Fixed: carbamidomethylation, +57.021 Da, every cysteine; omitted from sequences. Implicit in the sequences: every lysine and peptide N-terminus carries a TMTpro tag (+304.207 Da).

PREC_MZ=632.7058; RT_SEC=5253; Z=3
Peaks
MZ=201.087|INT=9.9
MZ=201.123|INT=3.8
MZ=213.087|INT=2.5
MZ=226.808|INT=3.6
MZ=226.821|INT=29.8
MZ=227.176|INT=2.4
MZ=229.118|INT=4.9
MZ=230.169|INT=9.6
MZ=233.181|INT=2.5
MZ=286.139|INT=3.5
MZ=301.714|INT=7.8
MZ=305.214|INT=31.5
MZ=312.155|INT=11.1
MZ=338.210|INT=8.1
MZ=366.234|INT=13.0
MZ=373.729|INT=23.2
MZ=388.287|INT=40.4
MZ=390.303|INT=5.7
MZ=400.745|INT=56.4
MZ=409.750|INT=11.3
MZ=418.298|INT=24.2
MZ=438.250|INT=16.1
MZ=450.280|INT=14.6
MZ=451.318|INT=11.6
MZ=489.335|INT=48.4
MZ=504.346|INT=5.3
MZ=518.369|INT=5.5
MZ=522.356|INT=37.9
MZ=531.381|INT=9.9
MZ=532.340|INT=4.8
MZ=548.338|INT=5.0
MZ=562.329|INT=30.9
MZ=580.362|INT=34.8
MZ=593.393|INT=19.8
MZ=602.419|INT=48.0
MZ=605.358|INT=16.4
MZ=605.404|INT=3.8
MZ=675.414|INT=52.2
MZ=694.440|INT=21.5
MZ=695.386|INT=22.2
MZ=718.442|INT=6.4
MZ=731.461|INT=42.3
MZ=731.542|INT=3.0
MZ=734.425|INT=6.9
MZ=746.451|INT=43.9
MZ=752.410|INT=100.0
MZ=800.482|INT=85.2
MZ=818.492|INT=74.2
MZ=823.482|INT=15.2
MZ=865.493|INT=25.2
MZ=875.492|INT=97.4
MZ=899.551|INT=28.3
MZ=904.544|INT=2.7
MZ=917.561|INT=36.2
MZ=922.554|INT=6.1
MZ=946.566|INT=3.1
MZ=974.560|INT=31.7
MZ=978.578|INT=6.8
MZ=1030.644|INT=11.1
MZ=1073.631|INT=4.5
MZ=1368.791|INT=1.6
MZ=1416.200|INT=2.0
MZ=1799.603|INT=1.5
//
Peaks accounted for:
- 305.214: cleaved tag
- 504.346: y2-H2O
- 522.356: y2
- 562.329: b2
- 593.393: y3
- 675.414: b3
- 694.440: y4
- 746.451: b4
- 823.482: y5
- 875.492: b5
- 904.544: y6-H2O
- 922.554: y6
- 946.566: a6
- 974.560: b6
- 1073.631: b7
Candidate: WALAEVVETAKA (firm, 99%)
Explained intensity: 30% | Bonds covered: 9 of 11 | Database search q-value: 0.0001 | Taxon: Bdellovibrio bacteriovorus | Observed mass: 1895.096 Da | Residues the ladder does not order: W1-A2, K11-A12
Looks chimeric with: IALESVLLGDKE (3+, m/z 632.38): b2 489.335, y2 580.362, b3 602.419, y3 695.386, b4 731.461, y4 752.410, b5 818.492, y5 865.493, b6 917.561, y6 978.578, b7 1030.644

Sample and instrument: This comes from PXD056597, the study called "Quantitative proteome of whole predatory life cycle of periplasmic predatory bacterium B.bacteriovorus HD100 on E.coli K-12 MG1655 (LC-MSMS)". Derived from Bdellovibrio bacteriovorus HD100. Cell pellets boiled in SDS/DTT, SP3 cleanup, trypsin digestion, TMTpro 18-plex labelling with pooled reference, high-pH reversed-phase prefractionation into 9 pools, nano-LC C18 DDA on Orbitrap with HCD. Sample conditions: strain: HD100 and K-12 MG1655; material: cell pellet; genotype: wild type; medium: Ca/HEPES buffer. Protease for the digest: trypsin. MS used: Orbitrap Fusion Lumos.